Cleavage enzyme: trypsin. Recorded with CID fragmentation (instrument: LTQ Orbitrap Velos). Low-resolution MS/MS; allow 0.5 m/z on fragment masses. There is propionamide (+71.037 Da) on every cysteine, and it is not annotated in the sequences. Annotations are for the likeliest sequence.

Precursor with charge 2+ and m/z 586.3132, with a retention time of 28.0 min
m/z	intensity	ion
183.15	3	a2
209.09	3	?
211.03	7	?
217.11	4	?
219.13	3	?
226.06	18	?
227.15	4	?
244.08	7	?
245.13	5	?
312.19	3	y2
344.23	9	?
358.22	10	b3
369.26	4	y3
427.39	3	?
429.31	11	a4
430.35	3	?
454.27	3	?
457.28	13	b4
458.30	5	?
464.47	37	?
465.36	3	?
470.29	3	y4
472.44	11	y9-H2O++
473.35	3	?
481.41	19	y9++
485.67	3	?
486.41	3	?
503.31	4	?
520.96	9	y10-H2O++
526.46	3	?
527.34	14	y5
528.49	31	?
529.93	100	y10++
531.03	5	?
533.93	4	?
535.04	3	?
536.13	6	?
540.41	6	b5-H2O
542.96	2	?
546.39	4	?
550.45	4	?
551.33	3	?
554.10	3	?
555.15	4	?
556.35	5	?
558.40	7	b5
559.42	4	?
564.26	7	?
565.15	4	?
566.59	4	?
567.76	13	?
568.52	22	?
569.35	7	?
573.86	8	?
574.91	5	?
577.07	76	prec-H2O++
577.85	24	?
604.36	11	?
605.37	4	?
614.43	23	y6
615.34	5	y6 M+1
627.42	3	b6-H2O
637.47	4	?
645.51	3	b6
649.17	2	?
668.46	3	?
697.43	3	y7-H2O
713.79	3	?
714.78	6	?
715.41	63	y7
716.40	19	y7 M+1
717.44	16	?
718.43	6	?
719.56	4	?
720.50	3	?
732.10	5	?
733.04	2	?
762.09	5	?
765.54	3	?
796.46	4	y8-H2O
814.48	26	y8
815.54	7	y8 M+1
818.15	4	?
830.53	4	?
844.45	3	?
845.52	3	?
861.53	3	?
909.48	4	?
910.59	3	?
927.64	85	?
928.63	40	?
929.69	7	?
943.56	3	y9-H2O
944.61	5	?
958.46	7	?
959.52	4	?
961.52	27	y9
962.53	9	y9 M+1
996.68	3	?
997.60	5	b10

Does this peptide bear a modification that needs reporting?
No, nothing to report.

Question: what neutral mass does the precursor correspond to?
Taking the proton mass 1.00728 off the m/z and then multiplying by 2 gives 1170.612 Da.

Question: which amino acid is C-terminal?
It is arginine (R).

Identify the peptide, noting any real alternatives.
LPFVTSGTGHR
ID confidence: very high, 99%

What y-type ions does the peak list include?
y2, y3, y4, y5, y6, y7, y8, y9 and y10.

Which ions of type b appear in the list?
b3, b4, b5, b6 and b10.

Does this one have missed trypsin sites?
Count: 0.